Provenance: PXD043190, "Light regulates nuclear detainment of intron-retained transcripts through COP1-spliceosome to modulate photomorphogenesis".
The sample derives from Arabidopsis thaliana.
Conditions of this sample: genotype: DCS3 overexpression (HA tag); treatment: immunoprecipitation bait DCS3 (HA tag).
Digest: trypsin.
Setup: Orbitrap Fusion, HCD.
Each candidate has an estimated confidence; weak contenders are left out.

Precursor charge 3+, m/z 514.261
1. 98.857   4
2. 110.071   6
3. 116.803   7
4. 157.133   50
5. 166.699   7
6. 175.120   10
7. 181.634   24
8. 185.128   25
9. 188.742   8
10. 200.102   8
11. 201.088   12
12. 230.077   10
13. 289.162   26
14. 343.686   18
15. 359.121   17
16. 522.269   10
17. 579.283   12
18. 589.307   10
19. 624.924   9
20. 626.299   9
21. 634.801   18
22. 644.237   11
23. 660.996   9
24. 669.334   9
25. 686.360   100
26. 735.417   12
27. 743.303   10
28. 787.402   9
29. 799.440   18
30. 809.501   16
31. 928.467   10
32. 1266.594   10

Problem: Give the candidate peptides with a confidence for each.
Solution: ALAQNDEIPGKDNR
Assignment confidence: 0.99
Lower-ranked matches: none

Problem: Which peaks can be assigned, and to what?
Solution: 157.13 a(2), 175.12 y(1), 185.13 b(2), 200.10 AQ internal, 230.08 ND internal, 289.16 y(2), 343.69 y(6)++, 359.12 NDE internal, 522.27 y(9)++, 579.28 y(10)++, 589.31 y(5), 634.80 y(11)-NH3++, 669.33 y(6)-NH3, 686.36 y(6), 799.44 y(7), 928.47 y(8)

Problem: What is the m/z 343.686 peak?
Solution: m/z: 343.686 | Ion: y(6)++ | Description: the last 6 residues (PGKDNR), charge 2+

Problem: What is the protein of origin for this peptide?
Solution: Probable mitochondrial adenine nucleotide transporter BTL2 (At1g78180, Q9C9R4), residues 95 to 108.

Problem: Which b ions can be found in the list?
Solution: b2.

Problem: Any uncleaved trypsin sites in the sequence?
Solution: 1 missed, following K11.